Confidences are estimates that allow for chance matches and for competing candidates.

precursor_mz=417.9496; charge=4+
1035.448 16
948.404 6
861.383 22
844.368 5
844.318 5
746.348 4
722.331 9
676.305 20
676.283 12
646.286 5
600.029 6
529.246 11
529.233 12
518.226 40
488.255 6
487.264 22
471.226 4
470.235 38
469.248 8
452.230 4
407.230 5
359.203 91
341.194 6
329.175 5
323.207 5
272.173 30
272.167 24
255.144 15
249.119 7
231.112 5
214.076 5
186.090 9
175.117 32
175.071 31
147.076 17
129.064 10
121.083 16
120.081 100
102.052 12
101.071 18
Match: SSGQFRQEDFQSPR 0.90
Error: +2.5 ppm; Matched intensity: 78%; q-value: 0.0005; Neutral mass: 1667.769 Da; Order taken from the database: G3-D9
Identified fragments: 175.117 [y1 +R], 272.173 [y2 +P], 359.203 [y3 +S], 487.264 [y4 +Q], 175.071 [b2 +SS], 1035.448 [b9], 518.226 [b9 2+], 255.144 [y2-NH3], 341.194 [y3-H2O], 469.248 [y4-H2O], 470.235 [y4-NH3], 861.383 [y7-NH3], 214.076 [b3-H2O], 646.286 [b6-NH3], 147.076 [a2], 186.090 [internal-GQ], 529.233 [internal-RQED], 101.071 [immonium Q], 102.052 [immonium E], 120.081 [immonium F], 121.083 [immonium F M+1]

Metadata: Origin (species): Vitis vinifera. Sample conditions: material: leaf apoplastic fluid; extract: apoplastic proteins, methanol/ammonium acetate precipitated, in-gel trypsin digest. Proteins were digested with trypsin. MS used: TripleTOF 6600.